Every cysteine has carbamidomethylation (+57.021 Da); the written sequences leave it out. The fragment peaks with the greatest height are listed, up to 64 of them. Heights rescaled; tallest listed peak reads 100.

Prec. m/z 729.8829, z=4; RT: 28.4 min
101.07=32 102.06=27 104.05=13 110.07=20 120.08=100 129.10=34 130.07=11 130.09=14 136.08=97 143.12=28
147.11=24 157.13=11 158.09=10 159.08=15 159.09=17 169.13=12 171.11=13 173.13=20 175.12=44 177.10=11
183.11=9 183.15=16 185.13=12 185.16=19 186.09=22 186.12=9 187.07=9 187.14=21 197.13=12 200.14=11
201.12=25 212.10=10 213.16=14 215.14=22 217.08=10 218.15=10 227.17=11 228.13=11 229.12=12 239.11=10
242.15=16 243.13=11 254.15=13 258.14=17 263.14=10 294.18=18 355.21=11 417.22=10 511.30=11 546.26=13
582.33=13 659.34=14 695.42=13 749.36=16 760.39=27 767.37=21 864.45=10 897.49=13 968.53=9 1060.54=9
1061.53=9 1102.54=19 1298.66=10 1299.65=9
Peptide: THLQDATPLTLGQEISGWAAMLAHNLK
How sure: 0.90
Modifications: none | Precursor mass error: +2.1 ppm | Explained intensity: 31% | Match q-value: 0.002 | Neutral mass: 2915.502 Da | Residues the ladder does not order: T1-H2, L3-T7, P8-I15, S16-W18, A20-M21, H24-L26
Interpreted peaks: 101.07: Imm-Q, 102.06: Imm-E, 104.05: Imm-M, 110.07: Imm-H, 129.10: y_1-H2O+, 130.09: y_1-NH3+, 147.11: y_1+, 159.09: Imm-W, 239.11: b_2+, 258.14: ISG internal, 511.30: y_4+, 582.33: y_5+, 695.42: y_6+, 749.36: b_7-H2O+, 767.37: b_7+, 897.49: y_8+, 968.53: y_9+, 1060.54: b_10-H2O+, 1061.53: b_10-NH3+, 1102.54: b_21-H2O++, 1298.66: y_12+

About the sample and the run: Proteins were subjected to digestion with trypsin. Acquisition: HCD on Q Exactive HF.